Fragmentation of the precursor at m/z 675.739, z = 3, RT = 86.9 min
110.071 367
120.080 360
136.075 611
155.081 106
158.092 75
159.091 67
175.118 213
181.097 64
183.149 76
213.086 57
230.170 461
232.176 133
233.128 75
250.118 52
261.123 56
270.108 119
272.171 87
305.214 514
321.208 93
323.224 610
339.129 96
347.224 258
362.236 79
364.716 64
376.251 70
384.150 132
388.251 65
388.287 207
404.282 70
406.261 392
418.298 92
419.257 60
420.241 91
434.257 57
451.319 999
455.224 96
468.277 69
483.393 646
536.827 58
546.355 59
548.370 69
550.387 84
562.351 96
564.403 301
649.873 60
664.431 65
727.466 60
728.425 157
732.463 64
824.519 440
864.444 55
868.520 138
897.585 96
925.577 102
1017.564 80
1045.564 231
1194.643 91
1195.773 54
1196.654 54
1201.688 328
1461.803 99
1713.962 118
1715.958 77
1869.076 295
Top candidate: (+304.21)-K(+304.21)GMFEPYLK(+304.21)
Certainty: high
Elemental formula: C77[13C]21H156N14[15N]6O22S
Monoisotopic mass: 2024.1950 Da
Explained intensity: 37%
Bonds covered: 6 of 8
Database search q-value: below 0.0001
Organism: Mus musculus
Order not fixed by the main ion series: K1-M3
Marked peaks: 451.319 [y1 +K(+304.21)], 564.403 [y2 +L], 727.466 [y3 +Y], 824.519 [y4 +P], 925.577 [b3 +(+304.21)-K(+304.21)GM], 536.827 [b4^2 +F], 1201.688 [b5 +E], 649.873 [b6^2 +P], 1461.803 [b7 +Y], 468.277 [y5-H2O^2], 897.585 [a3], 120.080 [Imm-F], 136.075 [Imm-Y], 305.214 [whole tag]

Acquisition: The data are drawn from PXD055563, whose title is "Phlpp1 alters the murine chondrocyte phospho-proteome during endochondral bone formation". Organism(s): Mus musculus. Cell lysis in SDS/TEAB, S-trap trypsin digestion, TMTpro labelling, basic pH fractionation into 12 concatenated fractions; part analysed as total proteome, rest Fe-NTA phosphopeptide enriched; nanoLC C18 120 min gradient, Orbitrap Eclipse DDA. Experimental condition: material: chondrocytes; extract: total protein (unenriched); fraction: 09. Protein digestion was performed with trypsin.